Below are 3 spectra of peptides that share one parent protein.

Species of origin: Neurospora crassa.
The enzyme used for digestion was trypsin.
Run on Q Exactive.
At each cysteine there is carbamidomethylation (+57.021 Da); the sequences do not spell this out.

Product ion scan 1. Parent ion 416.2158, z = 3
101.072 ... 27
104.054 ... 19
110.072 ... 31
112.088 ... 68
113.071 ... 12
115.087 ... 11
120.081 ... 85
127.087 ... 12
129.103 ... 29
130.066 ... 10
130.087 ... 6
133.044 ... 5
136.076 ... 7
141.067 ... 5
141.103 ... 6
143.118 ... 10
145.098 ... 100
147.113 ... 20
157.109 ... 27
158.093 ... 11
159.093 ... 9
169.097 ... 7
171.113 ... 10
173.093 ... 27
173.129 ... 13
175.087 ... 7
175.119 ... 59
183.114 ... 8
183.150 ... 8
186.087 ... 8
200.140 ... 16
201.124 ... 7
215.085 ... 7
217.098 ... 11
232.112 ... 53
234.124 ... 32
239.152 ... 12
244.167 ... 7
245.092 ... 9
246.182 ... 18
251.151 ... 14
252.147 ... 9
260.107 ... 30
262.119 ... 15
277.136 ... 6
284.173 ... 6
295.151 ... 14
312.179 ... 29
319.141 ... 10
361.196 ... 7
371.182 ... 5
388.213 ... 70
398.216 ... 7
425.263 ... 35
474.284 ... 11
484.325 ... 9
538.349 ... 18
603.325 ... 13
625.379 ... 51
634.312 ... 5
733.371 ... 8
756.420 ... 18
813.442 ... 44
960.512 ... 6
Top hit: TANFGMSLLHR (firm, 99%)
What each peak is:
Imm-M: 104.054
Imm-H: 110.072
Imm-R-17: 112.088
Imm-F: 120.081
a2: 145.098
y1-18: 157.109
y1-17: 158.093
b2: 173.093
int(SL-28): 173.129
y1: 175.119
int(SL-18): 183.114
int(AN): 186.087
int(SL): 201.124
int(NF-28): 234.124
int(LH): 251.151
int(NF): 262.119
y2-17: 295.151
y2: 312.179
int(NFG): 319.141
y7-18^2+: 398.216
y3: 425.263
y4: 538.349
y5: 625.379
y6: 756.420
y7: 813.442
y8: 960.512

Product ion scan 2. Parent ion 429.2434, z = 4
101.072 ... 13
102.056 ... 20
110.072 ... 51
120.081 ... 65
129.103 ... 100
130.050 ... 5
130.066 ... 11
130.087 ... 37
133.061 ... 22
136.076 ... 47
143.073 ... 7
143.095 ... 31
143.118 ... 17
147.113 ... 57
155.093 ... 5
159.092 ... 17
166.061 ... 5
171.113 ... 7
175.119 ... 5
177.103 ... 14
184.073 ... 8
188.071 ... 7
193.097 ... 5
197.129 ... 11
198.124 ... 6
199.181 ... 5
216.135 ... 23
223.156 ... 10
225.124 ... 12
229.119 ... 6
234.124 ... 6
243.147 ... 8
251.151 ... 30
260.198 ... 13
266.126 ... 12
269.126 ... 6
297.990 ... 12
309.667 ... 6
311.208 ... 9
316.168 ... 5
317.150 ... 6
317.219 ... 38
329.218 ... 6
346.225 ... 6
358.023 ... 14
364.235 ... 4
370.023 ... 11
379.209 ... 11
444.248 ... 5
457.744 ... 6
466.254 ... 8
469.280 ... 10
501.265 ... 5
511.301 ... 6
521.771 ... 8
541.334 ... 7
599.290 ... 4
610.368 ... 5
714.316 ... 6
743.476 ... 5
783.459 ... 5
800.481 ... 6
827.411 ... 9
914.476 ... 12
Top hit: SKIDGYLHQLELGLK (firm, 99%)
What each peak is:
Imm-Q: 101.072
Imm-E: 102.056
Imm-H: 110.072
y1-18: 129.103
y1-17: 130.087
Imm-Y: 136.076
y1: 147.113
b2-18: 198.124
b2: 216.135
y2: 260.198
b3-18: 311.208
y3: 317.219
b3: 329.218
int(LHQ): 379.209
b4: 444.248
b8^2+: 457.744
y8^2+: 469.280
b5: 501.265
b9^2+: 521.771
y5-18: 541.334
y7-17: 783.459
y7: 800.481
b8: 914.476

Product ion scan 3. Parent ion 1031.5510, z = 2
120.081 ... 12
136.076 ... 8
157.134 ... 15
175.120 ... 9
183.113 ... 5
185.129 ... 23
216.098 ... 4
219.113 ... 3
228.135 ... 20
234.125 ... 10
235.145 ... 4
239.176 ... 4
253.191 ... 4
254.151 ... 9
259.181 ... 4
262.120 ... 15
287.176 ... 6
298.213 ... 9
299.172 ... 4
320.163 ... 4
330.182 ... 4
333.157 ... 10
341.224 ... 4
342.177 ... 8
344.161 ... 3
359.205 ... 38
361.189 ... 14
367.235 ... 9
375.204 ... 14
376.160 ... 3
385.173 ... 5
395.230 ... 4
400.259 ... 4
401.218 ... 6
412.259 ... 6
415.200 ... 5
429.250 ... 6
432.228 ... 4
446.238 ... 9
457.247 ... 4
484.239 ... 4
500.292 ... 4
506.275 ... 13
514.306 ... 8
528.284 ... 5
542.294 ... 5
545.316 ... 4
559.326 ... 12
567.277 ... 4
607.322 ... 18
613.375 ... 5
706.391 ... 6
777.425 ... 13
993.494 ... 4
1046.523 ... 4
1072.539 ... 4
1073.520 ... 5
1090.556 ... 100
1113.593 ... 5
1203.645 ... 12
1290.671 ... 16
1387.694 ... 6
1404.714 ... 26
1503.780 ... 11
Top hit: ALLNFVNSLPSEAVTFPSR (firm, 99%)
What each peak is:
Imm-F: 120.081
a2: 157.134
y1: 175.120
b2: 185.129
int(LN): 228.135
int(NF-28): 234.125
int(NF): 262.120
b3: 298.213
y3-17: 342.177
y3: 359.205
int(NFV): 361.189
int(LNF): 375.204
int(PSEA): 385.173
b4-17: 395.230
b4: 412.259
int(PSEAV): 484.239
y4: 506.275
b5-17: 542.294
b5: 559.326
y5: 607.322
y6: 706.391
y7: 777.425
y9: 993.494
y10-18: 1072.539
y10-17: 1073.520
y10: 1090.556
y11: 1203.645
y12: 1290.671
y13-17: 1387.694
y13: 1404.714
y14: 1503.780

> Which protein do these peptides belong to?
Presequence protease, mitochondrial (cym-1, Q7S7C0).

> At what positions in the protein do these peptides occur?
SKIDGYLHQLELGLK (410-424), TANFGMSLLHR (427-437), ALLNFVNSLPSEAVTFPSR (792-810).

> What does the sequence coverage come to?
Coverage by residue: 45 of 1012 (4%).